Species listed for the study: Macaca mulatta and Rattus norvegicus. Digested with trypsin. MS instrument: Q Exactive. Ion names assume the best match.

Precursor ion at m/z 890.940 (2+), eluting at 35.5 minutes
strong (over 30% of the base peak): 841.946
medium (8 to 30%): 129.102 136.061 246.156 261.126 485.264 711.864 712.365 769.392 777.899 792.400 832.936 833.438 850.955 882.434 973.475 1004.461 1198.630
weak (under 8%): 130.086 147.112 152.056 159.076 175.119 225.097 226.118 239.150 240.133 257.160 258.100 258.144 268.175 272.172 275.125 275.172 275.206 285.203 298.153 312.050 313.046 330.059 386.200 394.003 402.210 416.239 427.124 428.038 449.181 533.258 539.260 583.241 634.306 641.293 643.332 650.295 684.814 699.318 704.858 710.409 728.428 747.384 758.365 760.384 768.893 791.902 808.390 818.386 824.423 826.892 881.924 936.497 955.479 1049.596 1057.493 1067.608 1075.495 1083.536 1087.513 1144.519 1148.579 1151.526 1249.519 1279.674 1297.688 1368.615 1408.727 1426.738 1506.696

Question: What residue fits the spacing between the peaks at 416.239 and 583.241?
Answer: Observed 167.002, residue mass 166.998, matched to serine (S) with phosphorylation.

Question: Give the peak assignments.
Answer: [(147.112, "y1"), (275.172, "y2"), (533.258, "y4"), (634.306, "y5"), (747.384, "y6"), (973.475, "y8"), (1198.630, "y10"), (826.892, "y13++"), (285.203, "b2"), (416.239, "b3"), (583.241, "b4"), (808.390, "b6"), (1506.696, "b12"), (129.102, "y1-H2O"), (130.086, "y1-NH3"), (257.160, "y2-H2O"), (258.144, "y2-NH3"), (386.200, "y3-H2O"), (955.479, "y8-H2O"), (777.899, "y13-H3PO4++"), (818.386, "y13-NH3++"), (268.175, "b2-NH3"), (485.264, "b4-H3PO4"), (710.409, "b6-H3PO4"), (936.497, "b8-H3PO4"), (1049.596, "b9-H3PO4"), (1279.674, "b11-H3PO4"), (1408.727, "b12-H3PO4"), (704.858, "b12-H3PO4++"), (768.893, "b13-H3PO4++"), (841.946, "p-H3PO4++"), (881.924, "p-H2O++"), (882.434, "p-NH3++"), (699.318, "internal PELTEE"), (769.392, "b13-H3PO4++ iso1")]

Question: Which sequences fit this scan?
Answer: KRMS[+79.9663]PKPELTEEQK (confidence 99%)

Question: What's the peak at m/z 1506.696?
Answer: The peak at m/z 1506.696 belongs to b12, i.e. the first 12 residues (KRMSPKPELTEE), charge 1+.

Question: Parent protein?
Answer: Centrin-2 (CETN2, F7HT47, Macaca mulatta), residues 17 to 30 (other genes whose proteins hold it: 2).